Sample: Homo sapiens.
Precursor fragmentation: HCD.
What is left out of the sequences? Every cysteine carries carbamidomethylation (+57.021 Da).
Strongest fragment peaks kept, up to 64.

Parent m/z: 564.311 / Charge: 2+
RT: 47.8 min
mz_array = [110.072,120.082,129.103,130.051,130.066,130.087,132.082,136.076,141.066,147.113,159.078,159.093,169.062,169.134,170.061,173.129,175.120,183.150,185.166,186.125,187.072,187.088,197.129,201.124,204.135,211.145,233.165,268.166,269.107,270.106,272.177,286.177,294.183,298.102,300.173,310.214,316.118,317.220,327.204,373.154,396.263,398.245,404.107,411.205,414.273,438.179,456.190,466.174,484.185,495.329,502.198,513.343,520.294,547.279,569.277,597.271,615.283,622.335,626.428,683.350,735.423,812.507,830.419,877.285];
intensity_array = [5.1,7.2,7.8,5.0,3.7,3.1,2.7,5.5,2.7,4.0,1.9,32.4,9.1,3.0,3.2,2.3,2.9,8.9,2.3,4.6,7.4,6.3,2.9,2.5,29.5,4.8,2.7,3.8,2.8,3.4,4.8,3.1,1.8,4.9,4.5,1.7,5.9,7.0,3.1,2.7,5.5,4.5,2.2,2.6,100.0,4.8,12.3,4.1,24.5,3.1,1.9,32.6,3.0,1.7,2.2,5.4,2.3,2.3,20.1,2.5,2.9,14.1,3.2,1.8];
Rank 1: EGEWLVPIGK
Certainty: 0.99
Theoretical neutral mass: 1126.6023 Da
Intensity explained: 76%
Bond coverage: 8 of 9
Order not fixed by the main ion series: E1-G2
Peak identities: y4 (414.27); y5 (513.34); imm W (159.09); y2 (204.14); b4-H2O (484.19); y6 (626.43); y7 (812.51); b2-H2O (169.06); int PI-CO (183.15); y1-H2O (129.10); b2 (187.07); y3 (317.22); b3 (316.12); y4-H2O (396.26); b5-H2O (597.27); b3-H2O (298.10); int WL-CO (272.18); int PI (211.15); y2-H2O (186.13); y7-NH3++ (398.25); int WL (300.17); y1 (147.11); int PIG (268.17); y1-NH3 (130.09); int VP-CO (169.13); int VP (197.13); int GEW (373.15); b5 (615.28); a2 (159.08); b4 (502.20); int LVP (310.21)